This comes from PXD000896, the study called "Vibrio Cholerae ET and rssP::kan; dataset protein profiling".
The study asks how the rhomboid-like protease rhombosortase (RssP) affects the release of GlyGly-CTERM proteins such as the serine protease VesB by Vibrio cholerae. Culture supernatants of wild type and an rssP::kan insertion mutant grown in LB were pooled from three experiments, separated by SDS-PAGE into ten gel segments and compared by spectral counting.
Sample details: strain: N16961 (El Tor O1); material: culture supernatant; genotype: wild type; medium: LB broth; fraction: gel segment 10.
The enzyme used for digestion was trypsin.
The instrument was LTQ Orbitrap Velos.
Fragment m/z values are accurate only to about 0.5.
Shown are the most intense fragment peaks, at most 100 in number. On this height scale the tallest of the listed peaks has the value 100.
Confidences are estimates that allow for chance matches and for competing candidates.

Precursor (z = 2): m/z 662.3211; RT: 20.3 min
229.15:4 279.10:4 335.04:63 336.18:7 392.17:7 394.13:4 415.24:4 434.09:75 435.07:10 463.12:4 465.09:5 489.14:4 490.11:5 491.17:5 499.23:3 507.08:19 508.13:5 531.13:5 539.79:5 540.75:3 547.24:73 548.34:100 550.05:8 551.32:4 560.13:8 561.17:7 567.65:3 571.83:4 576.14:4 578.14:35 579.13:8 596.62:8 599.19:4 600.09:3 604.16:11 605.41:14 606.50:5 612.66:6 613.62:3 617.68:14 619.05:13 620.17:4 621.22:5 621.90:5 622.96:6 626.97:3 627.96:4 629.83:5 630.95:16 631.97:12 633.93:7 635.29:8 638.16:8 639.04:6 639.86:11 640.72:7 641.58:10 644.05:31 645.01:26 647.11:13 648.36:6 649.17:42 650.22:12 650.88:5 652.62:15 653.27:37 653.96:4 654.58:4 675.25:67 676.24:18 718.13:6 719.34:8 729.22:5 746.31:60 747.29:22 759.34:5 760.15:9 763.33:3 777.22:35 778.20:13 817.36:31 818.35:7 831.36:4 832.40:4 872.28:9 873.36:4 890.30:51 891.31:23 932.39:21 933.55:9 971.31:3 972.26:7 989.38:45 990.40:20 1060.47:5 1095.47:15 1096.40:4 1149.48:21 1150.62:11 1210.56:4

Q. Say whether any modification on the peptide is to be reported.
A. Yes, this peptide has carbamidomethylation on C10.

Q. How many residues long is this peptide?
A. Number of residues: 11.

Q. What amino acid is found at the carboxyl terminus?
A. R = arginine.

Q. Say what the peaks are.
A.
  229.15 b2
  335.04 y2
  392.17 b3
  434.09 y3
  435.07 y3 13C
  489.14 b4-18
  507.08 b4
  508.13 b4 13C
  547.24 y4
  548.34 y9^2
  560.13 b5-18
  578.14 b5
  579.13 b5 13C
  621.22 a6
  649.17 b6
  650.22 b6 13C
  653.27 prec-18^2
  675.25 y5
  676.24 y5 13C
  746.31 y6
  747.29 y6 13C
  760.15 b7-17
  777.22 b7
  778.20 b7 13C
  817.36 y7
  818.35 y7 13C
  872.28 b8-18
  890.30 b8
  891.31 b8 13C
  932.39 y8
  933.55 y8 13C
  971.31 b9-18
  989.38 b9
  990.40 b9 13C
  1095.47 y9
  1096.40 y9 13C
  1149.48 b10
  1150.62 b10 13C

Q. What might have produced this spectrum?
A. LDYDAAQIVC[Carbamidomethyl]R (prob. 99%)

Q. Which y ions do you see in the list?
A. y2, y3, y4, y5, y6, y7, y8 and y9.

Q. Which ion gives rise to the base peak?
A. What appears at m/z 548.34 is y9^2, namely the last 9 residues (YDAAQIVCR), charge 2+.

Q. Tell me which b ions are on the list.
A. b2, b3, b4, b5, b6, b7, b8, b9 and b10.

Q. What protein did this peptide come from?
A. SPOR domain-containing protein (FLM02_00630, A0A544C7A0), residues 244 to 254; number of other genes with the same peptide: 10.